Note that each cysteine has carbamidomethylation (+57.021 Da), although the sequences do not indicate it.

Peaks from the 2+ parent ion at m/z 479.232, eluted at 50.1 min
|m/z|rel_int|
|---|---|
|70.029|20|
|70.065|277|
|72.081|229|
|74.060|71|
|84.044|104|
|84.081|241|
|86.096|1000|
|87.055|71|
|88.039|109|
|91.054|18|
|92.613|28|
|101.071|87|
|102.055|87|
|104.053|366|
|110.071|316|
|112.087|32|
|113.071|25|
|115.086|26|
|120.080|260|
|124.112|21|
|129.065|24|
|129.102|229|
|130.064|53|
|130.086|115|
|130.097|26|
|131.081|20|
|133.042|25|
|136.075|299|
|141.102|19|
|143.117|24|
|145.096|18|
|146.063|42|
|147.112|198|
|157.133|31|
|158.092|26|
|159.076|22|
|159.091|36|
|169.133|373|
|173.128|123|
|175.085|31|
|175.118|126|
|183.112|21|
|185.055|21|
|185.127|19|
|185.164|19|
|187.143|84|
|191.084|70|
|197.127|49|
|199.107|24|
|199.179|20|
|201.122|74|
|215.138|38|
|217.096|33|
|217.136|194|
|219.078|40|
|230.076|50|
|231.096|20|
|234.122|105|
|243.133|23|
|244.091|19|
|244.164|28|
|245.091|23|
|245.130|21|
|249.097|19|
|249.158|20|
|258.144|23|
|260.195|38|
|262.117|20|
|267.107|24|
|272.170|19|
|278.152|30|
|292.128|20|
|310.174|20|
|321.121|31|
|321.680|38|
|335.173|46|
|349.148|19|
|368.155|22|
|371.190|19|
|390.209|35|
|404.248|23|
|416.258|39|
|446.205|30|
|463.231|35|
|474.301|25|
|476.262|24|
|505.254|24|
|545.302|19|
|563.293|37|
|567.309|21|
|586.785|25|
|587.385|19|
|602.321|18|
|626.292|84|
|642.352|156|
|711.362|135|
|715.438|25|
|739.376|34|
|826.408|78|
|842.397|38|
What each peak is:
  147.11 y1 +K
  278.15 y2 +M
  335.17 y3 +G
  463.23 y4 +Q
  626.29 y5 +Y
  739.38 y6 +I
  826.41 y7 +S
  219.08 b2 +MS
  129.10 y1-H2O
  130.09 y1-NH3
  446.21 y4-NH3
  191.08 a2
  349.15 int YQG
  84.04 immonium Q-NH3
  84.08 immonium K-NH3
  86.10 immonium L/I
  101.07 immonium Q
  104.05 immonium M
  136.08 immonium Y
Likeliest peptide: MSIYQGMK (confident, 99%)
Formula: C41H68N10O12S2 | Explained intensity: 41% | Cleavages seen: 7 of 7 | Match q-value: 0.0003 | From protein: Plectin b (LOC115567390, A0A671WSJ2) | Observed mass: 956.449 Da

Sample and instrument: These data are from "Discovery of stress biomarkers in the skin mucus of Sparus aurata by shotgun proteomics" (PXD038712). Sample from Sparus aurata. Conditions of this sample: material: skin mucus; treatment: repeated net-handling. Proteins were cut into peptides with trypsin. Spectra from Q Exactive.